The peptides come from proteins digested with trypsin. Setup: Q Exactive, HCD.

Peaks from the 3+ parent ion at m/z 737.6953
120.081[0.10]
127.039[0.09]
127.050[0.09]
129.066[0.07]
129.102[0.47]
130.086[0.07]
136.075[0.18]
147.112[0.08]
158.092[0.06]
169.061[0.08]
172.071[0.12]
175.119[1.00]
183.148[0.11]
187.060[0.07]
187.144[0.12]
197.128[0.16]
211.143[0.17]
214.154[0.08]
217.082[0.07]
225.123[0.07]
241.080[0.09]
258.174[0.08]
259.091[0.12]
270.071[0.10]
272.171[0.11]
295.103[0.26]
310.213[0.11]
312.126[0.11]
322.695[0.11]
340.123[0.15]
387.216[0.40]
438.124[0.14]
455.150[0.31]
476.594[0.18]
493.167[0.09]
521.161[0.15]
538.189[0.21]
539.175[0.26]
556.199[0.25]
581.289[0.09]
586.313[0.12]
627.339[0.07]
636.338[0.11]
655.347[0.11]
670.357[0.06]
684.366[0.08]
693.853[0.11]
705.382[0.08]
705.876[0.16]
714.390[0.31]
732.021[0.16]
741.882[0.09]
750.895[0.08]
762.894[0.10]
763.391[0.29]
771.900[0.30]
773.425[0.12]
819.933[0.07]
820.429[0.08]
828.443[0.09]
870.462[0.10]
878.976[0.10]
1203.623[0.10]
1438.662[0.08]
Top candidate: (pyro)-QGGNDTIDAQIRADEELARR, firm
Modified residues: cyclisation to pyroglutamate on the N-terminus
Error: -1.6 ppm
Cleavages seen: 10 of 19
Observed mass: 2210.064 Da
Order taken from the database: Q1-G2, G3-N4, A9-D14, L17-R19
Identified fragments:
* 175.119 = y1
* 258.174 = y4++
* 322.695 = y5++
* 773.425 = y6
* 387.216 = y6++
* 714.390 = y12++
* 771.900 = y13++
* 828.443 = y14++
* 169.061 = b2
* 340.123 = b4
* 455.150 = b5
* 556.199 = b6
* 1438.662 = b14
* 158.092 = y1-NH3
* 670.357 = y11-NH3++
* 705.382 = y12-H2O++
* 705.876 = y12-NH3++
* 762.894 = y13-H2O++
* 763.391 = y13-NH3++
* 819.933 = y14-NH3++
* 870.462 = y15-NH3++
* 438.124 = b5-NH3
* 538.189 = b6-H2O
* 539.175 = b6-NH3
* 732.021 = prec-NH3+++
* 172.071 = GN internal
* 217.082 = DT internal
* 241.080 = EE-H2O internal
* 259.091 = EE internal
* 820.429 = y14-NH3++ M+1